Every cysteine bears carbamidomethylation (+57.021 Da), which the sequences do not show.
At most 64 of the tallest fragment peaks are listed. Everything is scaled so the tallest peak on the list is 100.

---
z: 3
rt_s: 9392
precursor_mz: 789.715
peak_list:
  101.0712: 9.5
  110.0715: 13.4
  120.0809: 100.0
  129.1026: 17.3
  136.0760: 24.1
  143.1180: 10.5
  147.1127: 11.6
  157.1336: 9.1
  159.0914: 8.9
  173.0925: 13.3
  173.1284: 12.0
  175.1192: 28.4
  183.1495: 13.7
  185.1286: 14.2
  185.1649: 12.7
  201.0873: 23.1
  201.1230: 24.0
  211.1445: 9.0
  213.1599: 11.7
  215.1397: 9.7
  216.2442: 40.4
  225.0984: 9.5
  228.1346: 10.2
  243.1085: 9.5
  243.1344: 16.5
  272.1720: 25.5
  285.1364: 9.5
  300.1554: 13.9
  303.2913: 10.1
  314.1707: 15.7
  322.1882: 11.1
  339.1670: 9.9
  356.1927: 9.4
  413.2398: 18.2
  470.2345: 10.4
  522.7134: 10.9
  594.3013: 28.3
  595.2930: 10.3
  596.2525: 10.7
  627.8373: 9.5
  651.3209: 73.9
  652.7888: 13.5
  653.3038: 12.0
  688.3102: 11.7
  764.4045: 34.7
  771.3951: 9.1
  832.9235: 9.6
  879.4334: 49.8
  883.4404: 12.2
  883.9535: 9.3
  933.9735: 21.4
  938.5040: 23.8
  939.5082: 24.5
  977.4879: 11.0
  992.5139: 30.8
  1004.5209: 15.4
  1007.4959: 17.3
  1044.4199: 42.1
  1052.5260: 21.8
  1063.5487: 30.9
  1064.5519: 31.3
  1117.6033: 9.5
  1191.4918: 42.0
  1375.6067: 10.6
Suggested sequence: RTPDGTEN(+0.98)GDFLALDLGGTNFR, high
PTMs: deamidation on N8 | Intensity explained: 52% | Bond coverage: 11 of 21 | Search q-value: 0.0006 | Observed mass: 2366.123 Da | Residues the ladder does not order: R1-D4, G5-D10, G18-N20
Marked peaks:
- 175.1192: y1
- 322.1882: y2
- 594.3013: y5
- 651.3209: y6
- 764.4045: y7
- 879.4334: y8
- 992.5139: y9
- 1063.5487: y10
- 470.2345: b4
- 1044.4199: b10
- 522.7134: b10²⁺
- 1191.4918: b11
- 596.2525: b11²⁺
- 652.7888: b12²⁺
- 1375.6067: b13
- 688.3102: b13²⁺
- 157.1336: internal LA-CO
- 185.1286: internal LA
- 228.1346: internal LGG
- 300.1554: internal ALD
- 413.2398: internal LALD
- 120.0809: immonium F
- 1064.5519: y10 13C

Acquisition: The sample was obtained from Homo sapiens. The sample: material: brain tissue; clinical group: control. Proteolysis was carried out with trypsin. MS2 spectra: HCD, acquired on Q Exactive HF.